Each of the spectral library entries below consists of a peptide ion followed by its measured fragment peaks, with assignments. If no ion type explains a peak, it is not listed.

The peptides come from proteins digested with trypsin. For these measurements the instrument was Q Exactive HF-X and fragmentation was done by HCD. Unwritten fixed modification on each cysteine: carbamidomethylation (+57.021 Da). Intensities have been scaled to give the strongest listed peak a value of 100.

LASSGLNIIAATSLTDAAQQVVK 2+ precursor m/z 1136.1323
1402.758 100 y14,
1515.846 82 y15,
1331.724 60 y13,
1260.680 48 y12,
756.427 40 b8,
1159.633 35 y11,
643.341 28 b7,
959.520 23 y9,
626.317 21 b7-NH3,
743.444 20 y7,
1742.961 20 y17,
739.406 19 b8-NH3,
1072.603 19 y10,
1628.932 17 y16,
738.417 14 b8-H2O,
858.476 14 y8,
869.517 12 b9,
672.412 11 y6,
601.369 10 y5,
473.308 10 y4,
416.214 10 b5,
228.135 9 LN internal,
625.332 9 b7-H2O,
529.304 8 b6,
728.436 8 a8,
501.306 8 a6,
940.550 7 b10,
511.295 6 b6-H2O,
345.253 6 y3,
1384.740 6 y14-H2O,
1313.700 6 y13-H2O,
852.482 5 b9-NH3,
341.222 5 LNI internal,
345.178 5 SSGL internal,
285.158 5 GLN internal,
923.525 5 b10-NH3,
851.500 5 b9-H2O,
372.190 5 SGLN internal,
246.183 4 y2,
258.147 4 SGL internal,
615.352 4 a7,
200.140 4 LN-CO internal,
1011.584 4 b11
Probability correct: 0.99